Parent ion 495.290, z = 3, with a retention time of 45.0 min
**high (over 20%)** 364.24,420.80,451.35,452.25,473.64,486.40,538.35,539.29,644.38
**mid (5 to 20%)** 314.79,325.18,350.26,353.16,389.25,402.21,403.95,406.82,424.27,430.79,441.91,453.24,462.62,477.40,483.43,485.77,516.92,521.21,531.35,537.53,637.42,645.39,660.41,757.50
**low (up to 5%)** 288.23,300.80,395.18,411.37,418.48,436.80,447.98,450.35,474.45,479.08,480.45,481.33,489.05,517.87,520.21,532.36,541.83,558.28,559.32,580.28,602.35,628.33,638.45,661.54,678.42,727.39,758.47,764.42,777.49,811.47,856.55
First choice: (+304.21)-HGEVILENIR (99%)
PTMs: a TMTpro tag on the N-terminus
Molecular formula: C59[13C]7H111N17[15N]2O19
Cleavages seen: 6 of 9
Protein's organism: Homo sapiens
Measured neutral mass: 1482.848 Da
Matched peaks:
b4^2+: 364.24
y5: 644.38
b5^2+: 420.80
b6^2+: 477.40
y4: 531.35
b3^2+: 314.79
y6: 757.50
y5 M+1: 645.39
y3: 402.21
b4: 727.39
y6 M+1: 758.47
y4 M+1: 532.36
y7: 856.55
b3: 628.33
b2-H2O: 481.33
y2: 288.23

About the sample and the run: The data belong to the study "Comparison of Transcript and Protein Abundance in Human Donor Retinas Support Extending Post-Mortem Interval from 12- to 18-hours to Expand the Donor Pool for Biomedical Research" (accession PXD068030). This sample is of Homo sapiens origin. The digest was prepared with trypsin. Instrument: Orbitrap Eclipse; fragmentation: CID. Expect fragment mass errors of up to 0.5 m/z.